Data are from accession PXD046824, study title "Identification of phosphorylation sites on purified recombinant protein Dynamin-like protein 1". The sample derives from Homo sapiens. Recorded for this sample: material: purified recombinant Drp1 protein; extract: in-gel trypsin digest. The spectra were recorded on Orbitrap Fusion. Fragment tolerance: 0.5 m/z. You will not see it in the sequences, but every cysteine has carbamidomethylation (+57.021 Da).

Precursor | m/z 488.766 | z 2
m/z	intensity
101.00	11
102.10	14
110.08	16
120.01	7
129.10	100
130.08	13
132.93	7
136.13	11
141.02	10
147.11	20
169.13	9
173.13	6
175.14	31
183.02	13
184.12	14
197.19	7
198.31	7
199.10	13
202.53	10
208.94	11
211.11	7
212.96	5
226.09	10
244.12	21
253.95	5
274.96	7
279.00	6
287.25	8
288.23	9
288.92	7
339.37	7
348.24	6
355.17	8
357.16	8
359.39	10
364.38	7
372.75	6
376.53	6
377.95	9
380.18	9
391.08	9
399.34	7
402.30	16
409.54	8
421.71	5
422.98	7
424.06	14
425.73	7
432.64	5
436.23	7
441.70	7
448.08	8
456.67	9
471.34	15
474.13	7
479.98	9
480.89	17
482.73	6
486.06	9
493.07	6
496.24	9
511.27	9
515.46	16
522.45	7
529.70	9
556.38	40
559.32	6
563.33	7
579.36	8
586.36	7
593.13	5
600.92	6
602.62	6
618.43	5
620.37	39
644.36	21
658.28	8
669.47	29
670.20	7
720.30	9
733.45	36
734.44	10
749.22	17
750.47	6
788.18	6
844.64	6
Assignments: 175.14: y1 +R, 359.39: y3 +LA, 620.37: y5 +M(ox)N, 733.45: y6 +L, 244.12: b2 +DK, 357.16: b3 +L, 618.43: b5 +M(ox)N, 226.09: b2-H2O, 339.37: b3-H2O, 479.98: precursor-H2O²⁺, 734.44: y6 M+1
Hits:
  DKLM(ox)NLAR - 0.95
Modified residues: oxidation on M4 | Explained intensity: 19% | Bonds covered: 4 of 7 | Neutral mass: 975.517 Da